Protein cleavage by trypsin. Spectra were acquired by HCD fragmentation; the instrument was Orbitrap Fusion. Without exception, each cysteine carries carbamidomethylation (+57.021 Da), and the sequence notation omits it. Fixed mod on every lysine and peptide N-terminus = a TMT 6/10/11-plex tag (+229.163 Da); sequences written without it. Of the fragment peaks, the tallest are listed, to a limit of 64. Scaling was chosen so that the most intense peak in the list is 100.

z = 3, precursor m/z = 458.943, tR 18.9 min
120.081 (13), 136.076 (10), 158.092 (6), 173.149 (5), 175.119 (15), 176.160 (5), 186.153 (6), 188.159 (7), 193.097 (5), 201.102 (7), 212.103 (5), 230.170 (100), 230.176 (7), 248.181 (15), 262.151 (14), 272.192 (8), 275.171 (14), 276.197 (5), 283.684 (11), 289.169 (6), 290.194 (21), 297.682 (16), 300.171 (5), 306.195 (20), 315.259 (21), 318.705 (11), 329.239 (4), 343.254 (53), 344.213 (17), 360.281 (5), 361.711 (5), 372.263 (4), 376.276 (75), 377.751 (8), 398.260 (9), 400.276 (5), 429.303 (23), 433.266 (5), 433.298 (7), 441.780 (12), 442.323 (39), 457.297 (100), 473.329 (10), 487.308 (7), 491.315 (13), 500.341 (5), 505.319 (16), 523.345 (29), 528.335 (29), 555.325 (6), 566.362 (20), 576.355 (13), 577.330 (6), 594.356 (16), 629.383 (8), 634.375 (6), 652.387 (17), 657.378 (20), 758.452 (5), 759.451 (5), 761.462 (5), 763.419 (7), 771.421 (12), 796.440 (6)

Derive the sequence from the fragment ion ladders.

Precursor at m/z 458.943 and 3+, hence neutral mass 1373.807 Da.

Start at 19.018 (water plus a proton) and follow the y series from the C-terminus:
y1 376.276: +357.258 = K(+229.16)
y2 505.319: +129.043 = E
y3 576.355: +71.036 = A
y5 796.440: +220.085 = a gap, perhaps G + Y
Step from the final y ion to the whole peptide (MH+): 578.37 = a gap (residues unknown)

b ions in order from the N-terminus, measured from a proton (1.007):
b1 343.254: +342.247 = L/I with the terminal +229.16
b2 442.323: +99.069 = V

b 442.323 plus y 796.440 differs from the neutral mass plus two protons by 137.06 = H

Partial sequence: LVH[220.085]AEK. L stands for leucine or isoleucine, which have the same mass.

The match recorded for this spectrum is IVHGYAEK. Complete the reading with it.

220.085 = GY (calculated 220.085)
Whole peptide: calculated 1373.807 Da, measured 1373.807.

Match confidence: confident, 99%
Ion assignments: 230.170 [tag ion]; 376.276 [y(1)]; 343.254 [b(1)]; 442.323 [b(2)]; 290.194 [b(3)++]; 315.259 [a(1)]; 505.319 [y(2)]; 576.355 [y(3)]; 318.705 [b(4)++]; 136.076 [immonium Y]; 487.308 [y(2)-H2O]; 796.440 [y(5)]